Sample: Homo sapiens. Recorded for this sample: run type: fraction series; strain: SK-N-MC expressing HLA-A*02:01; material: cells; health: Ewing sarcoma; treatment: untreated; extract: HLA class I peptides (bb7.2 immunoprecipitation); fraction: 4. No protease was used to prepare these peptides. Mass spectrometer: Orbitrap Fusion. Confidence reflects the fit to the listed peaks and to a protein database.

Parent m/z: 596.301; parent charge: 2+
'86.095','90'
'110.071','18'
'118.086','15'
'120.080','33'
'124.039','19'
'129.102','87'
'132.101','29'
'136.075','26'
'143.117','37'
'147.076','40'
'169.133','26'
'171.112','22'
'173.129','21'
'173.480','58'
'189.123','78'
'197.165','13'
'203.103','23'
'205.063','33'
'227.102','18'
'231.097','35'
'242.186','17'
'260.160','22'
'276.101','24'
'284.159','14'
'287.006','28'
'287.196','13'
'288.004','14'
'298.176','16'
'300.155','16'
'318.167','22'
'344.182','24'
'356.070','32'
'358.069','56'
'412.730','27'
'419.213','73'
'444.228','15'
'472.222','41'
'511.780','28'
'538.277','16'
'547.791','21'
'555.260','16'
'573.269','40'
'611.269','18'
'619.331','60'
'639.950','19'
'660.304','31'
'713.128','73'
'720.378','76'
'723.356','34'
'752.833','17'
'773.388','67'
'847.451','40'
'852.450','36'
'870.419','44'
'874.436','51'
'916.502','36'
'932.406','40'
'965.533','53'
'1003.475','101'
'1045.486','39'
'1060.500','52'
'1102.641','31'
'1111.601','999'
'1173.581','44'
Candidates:
  GM(ox)APVTSITEGL | 99%
Chemical formula: C50H86N12O19S
Backbone bonds with an ion: 9 of 11
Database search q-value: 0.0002
Species: Homo sapiens
Measured neutral mass: 1190.587 Da
Order not fixed by the main ion series: G1-M2, P4-V5
Ion assignments:
- b10, 1003.475
- imm. L/I, 86.095
- y2, 189.123
- y7, 720.378
- y4, 419.213
- b8, 773.388
- y6, 619.331
- b11, 1060.500
- b9, 874.436
- b5, 472.222
- b6, 573.269
- y9, 916.502
- b2, 205.063
- b7, 660.304
- y1, 132.101
- int(ITE), 344.182
- b3, 276.101
- y3, 318.167
- y2-H2O, 171.112
- b6-H2O, 555.260
- y3-H2O, 300.155
- int(PVT), 298.176
- a5, 444.228